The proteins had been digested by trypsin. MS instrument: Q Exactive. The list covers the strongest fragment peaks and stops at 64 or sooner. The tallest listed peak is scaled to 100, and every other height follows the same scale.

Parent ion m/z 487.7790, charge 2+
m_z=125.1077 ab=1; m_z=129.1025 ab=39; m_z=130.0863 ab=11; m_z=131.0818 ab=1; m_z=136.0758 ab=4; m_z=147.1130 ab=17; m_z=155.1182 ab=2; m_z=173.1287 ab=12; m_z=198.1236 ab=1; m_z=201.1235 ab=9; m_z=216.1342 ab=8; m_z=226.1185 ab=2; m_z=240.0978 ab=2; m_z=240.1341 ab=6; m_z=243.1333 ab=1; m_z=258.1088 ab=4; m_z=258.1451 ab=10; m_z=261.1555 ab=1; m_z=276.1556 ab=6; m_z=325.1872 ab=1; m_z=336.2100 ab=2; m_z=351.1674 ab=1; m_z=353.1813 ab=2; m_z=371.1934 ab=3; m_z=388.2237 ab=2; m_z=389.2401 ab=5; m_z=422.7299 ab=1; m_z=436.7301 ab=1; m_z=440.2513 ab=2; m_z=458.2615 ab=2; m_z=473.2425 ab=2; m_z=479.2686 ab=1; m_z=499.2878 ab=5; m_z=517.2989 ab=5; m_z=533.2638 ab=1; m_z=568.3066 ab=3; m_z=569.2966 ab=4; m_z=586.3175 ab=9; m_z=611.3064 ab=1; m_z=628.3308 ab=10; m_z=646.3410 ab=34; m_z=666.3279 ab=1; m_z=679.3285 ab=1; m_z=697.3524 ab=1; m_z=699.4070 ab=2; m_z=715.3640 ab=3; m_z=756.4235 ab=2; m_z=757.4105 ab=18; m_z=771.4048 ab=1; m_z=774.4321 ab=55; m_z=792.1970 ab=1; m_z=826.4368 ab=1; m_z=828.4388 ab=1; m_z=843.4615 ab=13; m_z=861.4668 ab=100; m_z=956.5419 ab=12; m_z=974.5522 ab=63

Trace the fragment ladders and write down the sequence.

From precursor m/z 487.7790 and charge 2+, the neutral mass comes to 973.543 Da.

y ions, from the C-terminus, starting at water plus a proton (19.018):
y1 147.1130: +128.0952 = K
y2 276.1556: +129.0426 = E
y3 389.2401: +113.0845 = L/I
y4 517.2989: +128.0588 = Q
y5 646.3410: +129.0421 = E
y6 774.4321: +128.0911 = K
y7 861.4668: +87.0347 = S
Gap from the last y ion to MH+: 113.08 = L/I

The b ladder begins at 1.007 (a proton) and is read from the N-terminus:
b2 201.1235: +200.1162 = perhaps L/I + S, or T + V (order unknown)
b4 458.2615: +257.1380 = perhaps E + K, or R + T (order unknown)
b5 586.3175: +128.0560 = Q
b6 699.4070: +113.0895 = L/I
b7 828.4388: +129.0318 = E
From the final b ion to the full peptide (MH+, water subtracted): 128.10 = K

This spectrum was matched to LSKEQIEK, which has a computed mass of 973.544 Da. These steps cannot tell L from I.

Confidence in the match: 99%
Fragment ions: 861.4668 y7; 974.5522 prec; 774.4321 y6; 129.1025 y1-H2O; 646.3410 y5; 757.4105 y6-NH3; 147.1130 y1; 843.4615 y7-H2O; 173.1287 a2; 130.0863 y1-NH3; 628.3308 y5-H2O; 258.1451 y2-H2O; 586.3175 b5; 201.1235 b2; 216.1342 internal-SK; 276.1556 y2; 517.2989 y4; 499.2878 y4-H2O; 389.2401 y3; 258.1088 internal-EQ; 569.2966 b5-NH3; 371.1934 internal-EQI; 568.3066 b5-H2O; 440.2513 b4-H2O; 756.4235 y6-H2O; 458.2615 b4; 353.1813 internal-EQI-H2O; 240.0978 internal-EQ-H2O; 699.4070 b6; 198.1236 internal-SK-H2O; 243.1333 internal-IE; 479.2686 prec-NH3++; 828.4388 b7